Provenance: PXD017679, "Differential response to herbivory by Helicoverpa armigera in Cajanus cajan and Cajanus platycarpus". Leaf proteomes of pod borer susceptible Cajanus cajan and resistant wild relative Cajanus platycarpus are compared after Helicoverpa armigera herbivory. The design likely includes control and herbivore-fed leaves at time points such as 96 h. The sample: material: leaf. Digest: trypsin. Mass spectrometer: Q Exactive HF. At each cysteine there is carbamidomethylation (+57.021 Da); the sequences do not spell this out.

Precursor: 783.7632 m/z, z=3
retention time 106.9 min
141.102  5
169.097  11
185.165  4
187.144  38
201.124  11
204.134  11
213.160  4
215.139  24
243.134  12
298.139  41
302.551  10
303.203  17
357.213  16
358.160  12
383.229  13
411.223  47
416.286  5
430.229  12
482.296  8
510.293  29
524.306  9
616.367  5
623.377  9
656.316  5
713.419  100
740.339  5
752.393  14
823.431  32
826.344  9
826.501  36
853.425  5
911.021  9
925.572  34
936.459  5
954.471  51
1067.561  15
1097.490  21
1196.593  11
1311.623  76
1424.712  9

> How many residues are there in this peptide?
22 residues in total.

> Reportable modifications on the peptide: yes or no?
No modifications to list.

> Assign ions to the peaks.
204.134 [y2] | 303.203 [y3] | 416.286 [y4] | 616.367 [y6] | 713.419 [y7] | 357.213 [y7^2] | 826.501 [y8] | 925.572 [y9] | 215.139 [b2] | 752.393 [b7] | 823.431 [b8] | 954.471 [b9] | 1067.561 [b10] | 1196.593 [b11] | 1311.623 [b12] | 656.316 [b12^2] | 1424.712 [b13] | 936.459 [b9-H2O] | 187.144 [a2] | 141.102 [PA-CO internal] | 169.097 [PA internal] | 185.165 [IV-CO internal] | 213.160 [IV internal] | 243.134 [LE internal] | 298.139 [PAE internal] | 358.160 [LED internal] | 411.223 [LPAE internal] | 510.293 [PAEIV internal]

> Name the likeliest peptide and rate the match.
TLTAVHEAMLEDIVLPAEIVGK [0.99]

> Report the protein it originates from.
40S ribosomal protein S7 (KK1_008911, A0A151TRP2), residues 118 to 139.

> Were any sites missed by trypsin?
It has none.

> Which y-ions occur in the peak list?
y2, y3, y4, y6, y7, y8 and y9.

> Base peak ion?
m/z 713.419 is y7: the last 7 residues (PAEIVGK), charge 1+.